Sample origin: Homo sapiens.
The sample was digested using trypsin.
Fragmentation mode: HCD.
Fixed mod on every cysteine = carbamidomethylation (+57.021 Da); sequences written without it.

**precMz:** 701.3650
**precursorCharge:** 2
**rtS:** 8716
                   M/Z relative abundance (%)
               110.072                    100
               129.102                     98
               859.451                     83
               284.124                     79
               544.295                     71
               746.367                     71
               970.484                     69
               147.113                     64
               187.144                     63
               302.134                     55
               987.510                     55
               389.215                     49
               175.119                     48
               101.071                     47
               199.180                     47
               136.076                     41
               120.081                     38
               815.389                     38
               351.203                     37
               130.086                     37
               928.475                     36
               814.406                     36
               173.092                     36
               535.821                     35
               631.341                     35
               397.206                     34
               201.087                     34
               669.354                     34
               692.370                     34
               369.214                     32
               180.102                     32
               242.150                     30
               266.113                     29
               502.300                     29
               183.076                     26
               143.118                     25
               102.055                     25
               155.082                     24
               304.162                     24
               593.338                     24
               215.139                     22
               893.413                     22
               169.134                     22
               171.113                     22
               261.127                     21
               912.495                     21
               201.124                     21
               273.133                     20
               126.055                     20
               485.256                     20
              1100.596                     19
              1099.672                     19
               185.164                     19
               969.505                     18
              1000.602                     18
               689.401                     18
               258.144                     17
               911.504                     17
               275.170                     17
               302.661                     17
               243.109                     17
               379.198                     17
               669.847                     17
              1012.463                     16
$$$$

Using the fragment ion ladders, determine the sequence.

The neutral mass of the precursor (m/z 701.3650, 2+) is 1400.715 Da.

From a start of water plus a proton (19.018), the y ions read from the C-terminal end:
y1 147.113: +128.095 = K
y2 275.170: +128.057 = Q
y3 389.215: +114.045 = N
y4 502.300: +113.085 = L/I
y5 631.341: +129.041 = E
y6 746.367: +115.026 = D
y7 859.451: +113.084 = L/I
y8 987.510: +128.059 = Q
y9 1100.596: +113.086 = L/I
What is left from the last y ion to MH+: 301.13 = an unread stretch

The b ions, taken from the N-terminus, build up from a proton (1.007):
b2 201.087: +200.080 = a gap consistent with A + E
b3 302.134: +101.047 = T

Partial sequence: <gap 200.080>TLQLDELNQK. Any L could be I.

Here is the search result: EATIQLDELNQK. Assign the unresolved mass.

200.080 Da is EA, whose residues add up to 200.080.
Total: 1400.715 Da calculated, 1400.715 Da from the precursor.

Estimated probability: 0.99
Ions assigned:
| m/z | ion |
|---|---|
| 101.071 | imm Q |
| 102.055 | a1 |
| 129.102 | y1-H2O |
| 130.086 | y1-NH3 |
| 147.113 | y1 |
| 173.092 | a2 |
| 183.076 | b2-H2O |
| 187.144 | TI-CO internal |
| 201.087 | b2 |
| 215.139 | TI internal |
| 242.150 | IQ internal |
| 243.109 | NQ internal |
| 258.144 | y2-NH3 |
| 275.170 | y2 |
| 284.124 | b3-H2O |
| 302.134 | b3 |
| 389.215 | y3 |
| 397.206 | b4-H2O |
| 485.256 | y8-H2O++ |
| 502.300 | y4 |
| 631.341 | y5 |
| 746.367 | y6 |
| 859.451 | y7 |
| 969.505 | y8-H2O |
| 970.484 | y8-NH3 |
| 987.510 | y8 |
| 1100.596 | y9 |